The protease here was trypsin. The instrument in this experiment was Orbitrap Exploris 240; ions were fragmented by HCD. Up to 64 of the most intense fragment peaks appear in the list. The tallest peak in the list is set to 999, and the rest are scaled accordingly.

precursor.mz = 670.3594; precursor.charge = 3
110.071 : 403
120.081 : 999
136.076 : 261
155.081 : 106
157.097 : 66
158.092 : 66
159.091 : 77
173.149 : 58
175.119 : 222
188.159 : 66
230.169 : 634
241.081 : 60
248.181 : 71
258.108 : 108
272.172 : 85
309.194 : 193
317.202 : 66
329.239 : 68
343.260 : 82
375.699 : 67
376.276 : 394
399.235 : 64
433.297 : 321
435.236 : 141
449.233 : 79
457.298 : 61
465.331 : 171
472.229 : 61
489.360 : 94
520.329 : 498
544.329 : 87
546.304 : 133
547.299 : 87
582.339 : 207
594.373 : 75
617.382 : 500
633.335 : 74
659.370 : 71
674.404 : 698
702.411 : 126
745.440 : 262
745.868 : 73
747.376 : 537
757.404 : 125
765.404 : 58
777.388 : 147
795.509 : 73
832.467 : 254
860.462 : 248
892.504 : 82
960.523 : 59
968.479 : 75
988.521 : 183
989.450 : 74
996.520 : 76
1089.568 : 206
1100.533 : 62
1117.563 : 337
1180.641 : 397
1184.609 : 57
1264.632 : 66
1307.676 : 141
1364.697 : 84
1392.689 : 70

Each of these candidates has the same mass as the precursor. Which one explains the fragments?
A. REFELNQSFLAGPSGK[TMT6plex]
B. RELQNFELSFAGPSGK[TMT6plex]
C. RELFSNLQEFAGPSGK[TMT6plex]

C
Matched b and y ions per candidate: 9 for A, 12 for B and 17 for C.

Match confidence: 0.99
Peaks accounted for: {"y1": 376.276, "y2": 433.297, "y3": 520.329, "y4": 617.382, "y4++": 309.194, "y5": 674.404, "y6": 745.440, "y7": 892.504, "b3": 399.235, "b4": 546.304, "b5": 633.335, "b6": 747.376, "b7": 860.462, "b8": 988.521, "b9": 1117.563, "b10": 1264.632, "b12": 1392.689, "b9-NH3": 1100.533, "a7": 832.467, "a8": 960.523, "a9": 1089.568, "a12": 1364.697, "int GP": 155.081, "int QE": 258.108, "Imm-F": 120.081, "whole tag": 230.169}